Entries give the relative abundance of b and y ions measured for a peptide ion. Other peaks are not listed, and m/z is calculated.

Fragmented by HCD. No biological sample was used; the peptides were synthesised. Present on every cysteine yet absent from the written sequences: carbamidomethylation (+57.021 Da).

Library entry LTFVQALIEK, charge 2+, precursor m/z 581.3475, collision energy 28
(147.113,2408) = y1;(215.139,5732) = b2;(276.155,797) = y2
(362.207,998) = b3;(389.239,898) = y3;(474.282,1804) = y8++
(524.805,848) = y9++;(573.361,2390) = y5;(701.419,7637) = y6
(800.488,4385) = y7;(947.556,10000) = y8;(1048.604,2031) = y9

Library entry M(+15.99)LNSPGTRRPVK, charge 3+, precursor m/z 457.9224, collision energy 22
(147.113,62) = y1;(261.127,1165) = b2;(375.170,271) = b3
(407.256,61) = y7++;(455.783,656) = y8++;(462.202,72) = b4
(499.299,1687) = y9++;(556.320,10000) = y10++;(612.862,2328) = y11++

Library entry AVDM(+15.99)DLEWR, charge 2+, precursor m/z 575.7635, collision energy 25
(171.113,3970) = b2;(175.119,1021) = y1;(286.140,1425) = b3
(361.198,2773) = y2;(433.175,260) = b4;(433.197,457) = y6++
(490.241,2549) = y3;(490.711,5132) = y7++;(540.245,1285) = y8++
(548.202,554) = b5;(603.325,1577) = y4;(661.286,356) = b6
(718.352,3286) = y5;(790.329,371) = b7;(865.387,1740) = y6
(976.408,169) = b8;(980.414,10000) = y7;(1079.483,119) = y8